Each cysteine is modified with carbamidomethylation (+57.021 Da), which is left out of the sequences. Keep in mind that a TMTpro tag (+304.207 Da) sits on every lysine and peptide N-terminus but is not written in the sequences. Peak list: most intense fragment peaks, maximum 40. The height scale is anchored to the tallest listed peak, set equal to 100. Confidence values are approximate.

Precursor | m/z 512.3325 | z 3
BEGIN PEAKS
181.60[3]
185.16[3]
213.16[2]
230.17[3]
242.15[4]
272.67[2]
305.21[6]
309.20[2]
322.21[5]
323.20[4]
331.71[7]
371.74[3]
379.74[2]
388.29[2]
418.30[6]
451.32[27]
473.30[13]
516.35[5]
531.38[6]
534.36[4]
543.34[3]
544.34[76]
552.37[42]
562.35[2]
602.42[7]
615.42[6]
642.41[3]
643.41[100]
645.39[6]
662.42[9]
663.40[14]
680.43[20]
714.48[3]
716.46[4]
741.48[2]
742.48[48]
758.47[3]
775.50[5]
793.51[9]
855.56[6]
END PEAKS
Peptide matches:
1. PAAVVLQTK (99%)
PTMs: only the fixed ones | Formula: C58[13C]14H125N13[15N]4O18 | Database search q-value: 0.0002
Peak assignments: y1 451.32, y2 552.37, y3 680.43, y4 793.51, b2 473.30, b3 544.34, b4 643.41, b5 742.48, b6 855.56, y2-H2O 534.36, y3-H2O 662.42, y3-NH3 663.40, y3-H2O 2+ 331.71, y4-H2O 775.50, a3 516.35, a4 615.42, a5 714.48, int. VL-CO 185.16, int. VL 213.16, int. LQ 242.15, cleaved tag 305.21

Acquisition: The sample material stems from Mus musculus. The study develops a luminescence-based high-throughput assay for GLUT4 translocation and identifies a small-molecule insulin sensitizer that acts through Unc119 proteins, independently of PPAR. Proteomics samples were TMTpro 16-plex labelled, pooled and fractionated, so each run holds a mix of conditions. Experimental condition: multiplex: pooled TMTpro-16plex channels of mixed experimental conditions. Proteolytic enzyme: trypsin. Instrument used: Orbitrap Eclipse. Fragmentation used: HCD.